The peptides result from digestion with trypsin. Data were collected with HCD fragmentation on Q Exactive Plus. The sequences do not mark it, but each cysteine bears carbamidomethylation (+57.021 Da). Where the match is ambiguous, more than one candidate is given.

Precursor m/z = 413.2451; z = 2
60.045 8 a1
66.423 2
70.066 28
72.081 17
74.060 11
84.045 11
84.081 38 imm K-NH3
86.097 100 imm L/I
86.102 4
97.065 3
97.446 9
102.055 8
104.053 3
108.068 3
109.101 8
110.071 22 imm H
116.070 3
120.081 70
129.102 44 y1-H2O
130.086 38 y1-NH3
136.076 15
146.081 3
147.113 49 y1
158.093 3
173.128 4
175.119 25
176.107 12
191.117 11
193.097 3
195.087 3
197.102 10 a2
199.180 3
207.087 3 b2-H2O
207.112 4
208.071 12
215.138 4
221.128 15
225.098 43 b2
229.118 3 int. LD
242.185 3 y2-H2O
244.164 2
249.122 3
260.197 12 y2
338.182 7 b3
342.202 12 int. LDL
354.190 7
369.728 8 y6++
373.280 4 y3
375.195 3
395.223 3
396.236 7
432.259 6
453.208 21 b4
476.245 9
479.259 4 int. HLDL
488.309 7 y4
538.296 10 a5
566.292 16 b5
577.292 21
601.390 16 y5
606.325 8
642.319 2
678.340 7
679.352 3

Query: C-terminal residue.
Lysine [K].

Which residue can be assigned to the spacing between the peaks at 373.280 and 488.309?
The step is 115.029; aspartate (D) has residue mass 115.027 and matches it.

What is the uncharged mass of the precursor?
The value is 824.476 Da, the product of (m/z − 1.00728) and 2.

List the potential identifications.
SHLDLLK (confidence 98%)

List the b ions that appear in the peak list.
b2, b3, b4 and b5.

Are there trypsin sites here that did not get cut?
No missed cleavages.

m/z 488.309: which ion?
The ion at m/z 488.309 is y4, corresponding to the last 4 residues (DLLK), charge 1+.